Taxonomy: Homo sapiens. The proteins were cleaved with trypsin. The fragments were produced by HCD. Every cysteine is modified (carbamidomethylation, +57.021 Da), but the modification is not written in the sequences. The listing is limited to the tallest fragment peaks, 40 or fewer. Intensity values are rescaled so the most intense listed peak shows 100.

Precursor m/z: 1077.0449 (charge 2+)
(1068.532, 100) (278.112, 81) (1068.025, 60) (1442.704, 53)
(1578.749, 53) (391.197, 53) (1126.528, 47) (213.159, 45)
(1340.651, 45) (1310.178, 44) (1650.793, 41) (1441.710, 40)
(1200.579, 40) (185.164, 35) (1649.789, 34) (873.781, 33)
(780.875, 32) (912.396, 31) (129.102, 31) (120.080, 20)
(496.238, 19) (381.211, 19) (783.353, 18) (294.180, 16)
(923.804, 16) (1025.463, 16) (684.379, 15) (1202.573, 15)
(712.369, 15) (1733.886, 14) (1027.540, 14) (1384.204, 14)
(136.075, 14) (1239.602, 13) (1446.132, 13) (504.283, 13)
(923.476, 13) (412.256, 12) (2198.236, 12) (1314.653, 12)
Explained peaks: y2 at 294.180, y3 at 381.211, y4 at 496.238, y7 at 783.353, y8 at 912.396, y9 at 1025.463, y10 at 1126.528, y11 at 1239.602, y12 at 1340.651, y13 at 1441.710, y14 at 1578.749, y15 at 1649.789, b2 at 278.112, b3 at 391.197, b4 at 504.283, b6 at 712.369, b9 at 1027.540, y1-H2O at 129.102, y14-H2O^2+ at 780.875, a6 at 684.379, parent-H2O^2+ at 1068.025, parent-NH3^2+ at 1068.532, internal NLLA at 412.256, imm. F at 120.080, imm. Y at 136.075, y13 M+1 at 1442.704, y15 M+1 at 1650.793
Interpretation: YNLLAHTTLTLESAEDSFK (prob. 90%)
Modifications: none
Theoretical neutral mass: 2152.0688 Da
Precursor mass error: +3.0 ppm
Intensity explained: 75%
Organism: Homo sapiens